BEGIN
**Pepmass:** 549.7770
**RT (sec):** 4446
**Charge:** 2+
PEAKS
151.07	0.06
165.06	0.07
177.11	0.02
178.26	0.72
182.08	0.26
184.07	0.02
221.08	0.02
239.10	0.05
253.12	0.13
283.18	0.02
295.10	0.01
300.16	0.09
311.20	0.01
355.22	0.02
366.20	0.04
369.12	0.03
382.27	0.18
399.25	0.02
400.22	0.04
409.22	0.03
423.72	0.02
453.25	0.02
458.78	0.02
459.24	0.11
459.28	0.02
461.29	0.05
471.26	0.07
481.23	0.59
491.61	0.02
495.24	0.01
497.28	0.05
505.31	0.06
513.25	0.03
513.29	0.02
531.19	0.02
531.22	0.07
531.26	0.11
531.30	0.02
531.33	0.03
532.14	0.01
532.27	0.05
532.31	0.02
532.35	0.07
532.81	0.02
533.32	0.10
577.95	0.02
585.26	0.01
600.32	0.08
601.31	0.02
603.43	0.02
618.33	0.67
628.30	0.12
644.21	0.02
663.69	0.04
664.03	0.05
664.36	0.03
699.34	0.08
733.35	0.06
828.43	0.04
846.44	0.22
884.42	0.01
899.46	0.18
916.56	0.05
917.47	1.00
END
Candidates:
1. TIGQAFDLAY (prob. 0.98)
Chemical formula: C51H75N11O16
Explained intensity: 60%
Protein match: PTB domain-containing engulfment adapter protein 1 (GULP1, Q9UBP9)
Location: 140-149
Protein's organism: Homo sapiens
Observed mass: 1097.539 Da
Residues the ladder does not order: T1-I2, G3-Q4
Matched peaks:
182.08,y1
253.12,y2
300.16,int. DLA
366.20,y3
400.22,b4
453.25,b5-H2O
471.26,b5
481.23,y4
600.32,b6-H2O
618.33,b6
628.30,y5
699.34,y6
733.35,b7
828.43,b8-H2O
846.44,b8
884.42,y8
899.46,b9-H2O
917.47,b9

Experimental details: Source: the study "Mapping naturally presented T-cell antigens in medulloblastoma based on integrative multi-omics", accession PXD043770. Sample source (organism): Homo sapiens. Prep note: protease digestion skipped. Mass spectrometer Orbitrap Fusion Lumos, fragmentation CID.